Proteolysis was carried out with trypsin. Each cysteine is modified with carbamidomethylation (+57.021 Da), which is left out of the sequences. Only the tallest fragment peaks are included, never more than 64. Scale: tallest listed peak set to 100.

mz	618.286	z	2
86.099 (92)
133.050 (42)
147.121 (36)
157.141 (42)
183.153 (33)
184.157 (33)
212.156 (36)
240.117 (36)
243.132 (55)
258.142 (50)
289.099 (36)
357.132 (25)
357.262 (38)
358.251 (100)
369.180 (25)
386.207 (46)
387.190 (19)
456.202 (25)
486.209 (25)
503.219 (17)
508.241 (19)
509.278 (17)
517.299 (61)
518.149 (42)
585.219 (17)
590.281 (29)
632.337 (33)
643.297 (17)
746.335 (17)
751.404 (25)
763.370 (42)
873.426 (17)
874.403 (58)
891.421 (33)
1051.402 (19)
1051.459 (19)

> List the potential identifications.
LACQMDIEQK
Match confidence: near certain
Next best: n/a

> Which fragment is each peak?
86.099: immonium L/I
258.142: y2-17
386.207: y3-18
387.190: y3-17
517.299: y4
632.337: y5
746.335: y6-17
763.370: y6
873.426: y7-18
874.403: y7-17
891.421: y7
1051.459: y8

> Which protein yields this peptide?
Dephospho-CoA kinase (coaE, O25502, Helicobacter pylori), residues 158 to 167.

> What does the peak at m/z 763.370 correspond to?
mz=763.370; ion=y6; description=the last 6 residues (MDIEQK), charge 1+

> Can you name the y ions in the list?
y4, y5, y6, y7 and y8.